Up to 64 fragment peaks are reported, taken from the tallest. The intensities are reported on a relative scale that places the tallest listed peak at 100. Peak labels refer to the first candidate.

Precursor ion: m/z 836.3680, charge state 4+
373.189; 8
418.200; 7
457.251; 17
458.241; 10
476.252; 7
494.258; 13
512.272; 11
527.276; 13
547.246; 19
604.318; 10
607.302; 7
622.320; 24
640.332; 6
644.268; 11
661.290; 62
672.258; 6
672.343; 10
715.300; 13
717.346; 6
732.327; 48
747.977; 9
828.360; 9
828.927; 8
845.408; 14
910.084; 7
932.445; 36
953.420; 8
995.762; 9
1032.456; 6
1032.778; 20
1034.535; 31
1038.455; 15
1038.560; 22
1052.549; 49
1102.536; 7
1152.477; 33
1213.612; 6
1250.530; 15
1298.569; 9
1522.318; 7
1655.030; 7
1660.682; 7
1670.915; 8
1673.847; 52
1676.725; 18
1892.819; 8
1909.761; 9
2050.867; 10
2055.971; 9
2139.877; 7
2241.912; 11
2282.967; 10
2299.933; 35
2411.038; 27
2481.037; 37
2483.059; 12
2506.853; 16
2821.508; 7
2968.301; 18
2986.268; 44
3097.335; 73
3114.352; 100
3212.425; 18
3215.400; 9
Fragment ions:
- y3 +QDR, 418.200
- y4 +E, 547.246
- y5 +N, 661.290
- y6 +A, 732.327
- y7 +L, 845.408
- y8 +S, 932.445
- y10 +GI, 1102.536
- y18, 2055.971
- y23+++, 910.084
- y25 +EQ[Ammonia-loss], 2968.301
- y26+++ +Q, 1032.778
- y5-NH3, 644.268
- y6-NH3, 715.300
- b21-NH3, 2481.037
Candidates:
* M[Oxidation]VQEQ[Ammonia-loss]C[Carbamidomethyl]C[Carbamidomethyl]HSQLEELHC[Carbamidomethyl]ATGISLANEQDR (confidence 10%)
* M[Oxidation]VQ[Ammonia-loss]EQC[Carbamidomethyl]C[Carbamidomethyl]HSQLEELHC[Carbamidomethyl]ATGISLANEQDR (confidence 10%)
* M[Oxidation]VQEQC[Carbamidomethyl]C[Carbamidomethyl]HSQ[Ammonia-loss]LEELHC[Carbamidomethyl]ATGISLANEQDR (confidence 10%)
Precursor neutral mass: 3341.443 Da

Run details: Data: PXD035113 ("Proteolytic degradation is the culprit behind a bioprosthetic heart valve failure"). The biological source of the sample is Homo sapiens. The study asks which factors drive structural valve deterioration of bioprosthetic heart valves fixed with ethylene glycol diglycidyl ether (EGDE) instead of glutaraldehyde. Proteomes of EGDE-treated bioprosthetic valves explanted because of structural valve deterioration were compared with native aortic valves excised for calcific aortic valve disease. The protease here was trypsin. Source instrument: maXis.